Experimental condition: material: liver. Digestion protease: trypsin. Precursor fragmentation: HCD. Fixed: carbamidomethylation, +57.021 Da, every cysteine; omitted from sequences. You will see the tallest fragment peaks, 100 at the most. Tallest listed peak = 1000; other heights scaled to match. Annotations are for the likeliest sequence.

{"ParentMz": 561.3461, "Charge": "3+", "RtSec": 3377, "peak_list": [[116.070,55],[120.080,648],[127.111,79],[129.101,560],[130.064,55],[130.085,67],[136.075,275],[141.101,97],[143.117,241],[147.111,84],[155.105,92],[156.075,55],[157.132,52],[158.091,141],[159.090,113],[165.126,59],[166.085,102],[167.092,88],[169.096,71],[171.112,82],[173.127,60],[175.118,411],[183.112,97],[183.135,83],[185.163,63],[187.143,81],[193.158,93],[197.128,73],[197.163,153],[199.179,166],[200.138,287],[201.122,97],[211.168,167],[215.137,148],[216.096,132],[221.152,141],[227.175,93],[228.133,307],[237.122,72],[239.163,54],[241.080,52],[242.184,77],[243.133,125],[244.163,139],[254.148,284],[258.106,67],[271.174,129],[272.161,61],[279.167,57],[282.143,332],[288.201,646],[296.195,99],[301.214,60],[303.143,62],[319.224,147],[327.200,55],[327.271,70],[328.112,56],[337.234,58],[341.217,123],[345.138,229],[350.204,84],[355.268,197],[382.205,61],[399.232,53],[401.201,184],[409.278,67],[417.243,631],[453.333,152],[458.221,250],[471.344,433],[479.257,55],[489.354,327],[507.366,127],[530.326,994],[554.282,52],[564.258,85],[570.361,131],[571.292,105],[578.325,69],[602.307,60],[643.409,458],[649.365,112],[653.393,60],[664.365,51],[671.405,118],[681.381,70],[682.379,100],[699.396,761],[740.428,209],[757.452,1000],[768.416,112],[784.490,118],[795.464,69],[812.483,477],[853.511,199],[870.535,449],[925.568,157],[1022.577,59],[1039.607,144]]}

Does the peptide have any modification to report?
Negative.

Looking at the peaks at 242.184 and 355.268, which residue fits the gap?
The gap is 113.084, which matches leucine or isoleucine (L/I), residue mass 113.084.

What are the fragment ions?
m/z 757.45: y6
m/z 530.33: y4
m/z 699.40: b6
m/z 288.20: y2
m/z 417.24: y3
m/z 812.48: b7
m/z 643.41: y5
m/z 870.54: y7
m/z 175.12: y1
m/z 228.13: internal LN
m/z 200.14: internal LN-CO
m/z 458.22: internal ISQE
m/z 345.14: internal SQE
m/z 740.43: y6-NH3
m/z 853.51: y7-NH3
m/z 355.27: b3
m/z 199.18: internal II-CO
m/z 925.57: b8
m/z 215.14: internal EI-CO
m/z 1039.61: b9
m/z 158.09: y1-NH3
m/z 216.10: internal SQ
m/z 570.36: b5
m/z 271.17: y2-NH3
m/z 243.13: internal EI
m/z 341.22: internal ILN
m/z 671.41: a6
m/z 784.49: a7
m/z 682.38: b6-NH3
m/z 201.12: internal IS
m/z 183.11: internal IS-H2O
m/z 227.18: internal II
m/z 350.20: b6++
m/z 242.18: b2
m/z 327.27: a3
m/z 795.46: b7-NH3
m/z 258.11: internal QE
m/z 173.13: internal IS-CO
m/z 1022.58: b9-NH3
m/z 399.23: y3-H2O

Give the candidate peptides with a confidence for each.
KIISQEILNLIELR
Confidence in the match: almost certain

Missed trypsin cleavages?
1 in total, after K1.

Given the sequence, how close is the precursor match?
The theoretical m/z is 561.3452, which gives an error of +1.6 ppm.